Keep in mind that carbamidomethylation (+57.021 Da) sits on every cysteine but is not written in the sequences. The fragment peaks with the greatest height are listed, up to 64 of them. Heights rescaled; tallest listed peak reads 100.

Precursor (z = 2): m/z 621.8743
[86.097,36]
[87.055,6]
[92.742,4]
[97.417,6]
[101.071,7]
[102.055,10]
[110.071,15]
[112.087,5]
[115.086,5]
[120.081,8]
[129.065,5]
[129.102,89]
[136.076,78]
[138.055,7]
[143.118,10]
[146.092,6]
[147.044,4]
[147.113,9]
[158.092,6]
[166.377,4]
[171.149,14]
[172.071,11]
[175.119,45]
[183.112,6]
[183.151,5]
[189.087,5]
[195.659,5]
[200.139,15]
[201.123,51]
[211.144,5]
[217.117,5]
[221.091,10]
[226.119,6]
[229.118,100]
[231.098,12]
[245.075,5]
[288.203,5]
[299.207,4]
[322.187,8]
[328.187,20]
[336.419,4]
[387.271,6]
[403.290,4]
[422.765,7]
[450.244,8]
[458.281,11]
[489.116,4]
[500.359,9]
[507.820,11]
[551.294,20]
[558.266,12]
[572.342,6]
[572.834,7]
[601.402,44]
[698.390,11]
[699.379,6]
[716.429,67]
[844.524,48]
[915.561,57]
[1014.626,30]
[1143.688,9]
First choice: VEVAKDTIVLR, 99%
Calculated mass: 1241.7343 Da; Matched intensity: 57%; Backbone bonds with an ion: 10 of 10; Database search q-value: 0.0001; Precursor neutral mass: 1241.734 Da
Peak labels: immonium L/I = 86.097; immonium E = 102.055; immonium R-NH3 = 112.087; y1-NH3 = 158.092; y1 = 175.119; internal-AK = 200.139; a2 = 201.123; b2 = 229.118; y2 = 288.203; internal-VAK = 299.207; b3 = 328.187; y3 = 387.271; y7²⁺ = 422.765; y8²⁺ = 458.281; y4 = 500.359; y9²⁺ = 507.820; y10²⁺ = 572.342; y5 = 601.402; y6 = 716.429; y7 = 844.524; y8 = 915.561; y9 = 1014.626

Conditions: Proteins were subjected to digestion with trypsin. The spectra come from Q Exactive, and fragmentation was by HCD.